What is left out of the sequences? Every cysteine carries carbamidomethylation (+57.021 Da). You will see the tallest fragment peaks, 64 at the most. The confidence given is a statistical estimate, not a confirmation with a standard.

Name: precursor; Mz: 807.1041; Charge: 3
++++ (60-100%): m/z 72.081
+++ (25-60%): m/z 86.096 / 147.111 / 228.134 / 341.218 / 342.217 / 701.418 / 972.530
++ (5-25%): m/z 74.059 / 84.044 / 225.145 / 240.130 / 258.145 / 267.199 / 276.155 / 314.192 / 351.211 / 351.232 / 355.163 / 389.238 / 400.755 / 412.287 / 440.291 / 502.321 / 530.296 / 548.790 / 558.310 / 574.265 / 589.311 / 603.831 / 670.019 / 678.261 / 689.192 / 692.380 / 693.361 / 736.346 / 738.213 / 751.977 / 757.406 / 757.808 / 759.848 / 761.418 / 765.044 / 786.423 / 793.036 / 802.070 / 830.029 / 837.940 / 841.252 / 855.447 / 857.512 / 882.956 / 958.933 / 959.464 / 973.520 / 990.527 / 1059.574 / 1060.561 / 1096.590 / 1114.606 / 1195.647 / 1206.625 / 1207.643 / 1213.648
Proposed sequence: AGVLVGTGMGGLTVFSDGVQALIEK, near certain, 99%
Modifications: none
Molecular formula: C107H179N27O34S
Monoisotopic mass: 2418.2828 Da
Bonds covered: 16 of 24
Protein: 3-oxoacyl-[acyl-carrier-protein] synthase (L484_021702, W9S6R3)
Protein positions: 159-183
Measured neutral mass: 2418.290 Da
Stretches of unproven order: A1-V3, G6-G8, G10-T13, Q20-A21
Peaks accounted for: 72.08 Imm-V | 74.06 y1 2+ | 84.04 Imm-E-H2O | 86.10 Imm-L/I | 147.11 y1 | 228.13 b3 | 258.15 y2-H2O | 276.16 y2 | 341.22 b4 | 351.21 y6 2+ | 389.24 y3 | 400.76 y7 2+ | 440.29 b5 | 502.32 y4 | 530.30 y10 2+ | 603.83 y11 2+ | 701.42 y6 | 786.42 b9 | 857.51 y8 | 882.96 y17 2+ | 972.53 y9 | 990.53 y20 2+ | 1059.57 y10 | 1096.59 y22 2+ | 1114.61 b13 | 1195.65 b14-H2O | 1206.63 y11 | 1213.65 b14

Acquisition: The sample analysed here came from Morus alba. Sample details: material: suspension culture cells; extract: total protein, phenol extraction, tryptic digest; time: 72 h. The protease used was trypsin. How were the spectra acquired? On 6550 iFunnel Q-TOF LC/MS, using CID.